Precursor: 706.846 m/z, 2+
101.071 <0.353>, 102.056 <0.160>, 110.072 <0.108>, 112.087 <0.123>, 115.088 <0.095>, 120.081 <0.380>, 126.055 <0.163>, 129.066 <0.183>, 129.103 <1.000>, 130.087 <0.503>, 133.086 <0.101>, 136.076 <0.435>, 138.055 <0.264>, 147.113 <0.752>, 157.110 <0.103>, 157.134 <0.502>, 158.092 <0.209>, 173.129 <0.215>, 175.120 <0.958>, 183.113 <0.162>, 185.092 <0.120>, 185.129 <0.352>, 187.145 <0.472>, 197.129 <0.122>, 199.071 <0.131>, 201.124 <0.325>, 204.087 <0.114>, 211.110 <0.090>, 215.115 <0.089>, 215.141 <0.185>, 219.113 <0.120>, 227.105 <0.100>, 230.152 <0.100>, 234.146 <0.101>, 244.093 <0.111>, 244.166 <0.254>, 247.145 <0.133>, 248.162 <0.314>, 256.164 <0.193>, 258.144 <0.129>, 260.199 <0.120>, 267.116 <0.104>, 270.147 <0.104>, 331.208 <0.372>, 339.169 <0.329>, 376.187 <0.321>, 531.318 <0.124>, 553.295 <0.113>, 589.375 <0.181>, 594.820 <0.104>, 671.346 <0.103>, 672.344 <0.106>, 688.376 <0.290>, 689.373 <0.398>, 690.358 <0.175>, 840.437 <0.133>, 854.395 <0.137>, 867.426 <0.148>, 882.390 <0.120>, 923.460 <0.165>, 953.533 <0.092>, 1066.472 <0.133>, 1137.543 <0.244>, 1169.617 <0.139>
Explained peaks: none made
Suggested sequence: unassigned
Precursor neutral mass: 1411.677 Da

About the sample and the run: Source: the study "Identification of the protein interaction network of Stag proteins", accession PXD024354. The sample was taken from Homo sapiens. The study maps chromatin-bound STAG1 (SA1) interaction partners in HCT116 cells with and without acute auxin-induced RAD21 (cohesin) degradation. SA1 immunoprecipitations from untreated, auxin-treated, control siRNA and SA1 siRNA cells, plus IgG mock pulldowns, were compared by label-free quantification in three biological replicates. Conditions of this sample: strain: HCT116 RAD21-mAID-mClover OsTIR1; material: chromatin-bound protein immunoprecipitate. Digestion: trypsin. The mass spectrometer was Q Exactive. The peak lists were processed by MaxQuant, which moves fragments of known charge to their 1+ m/z.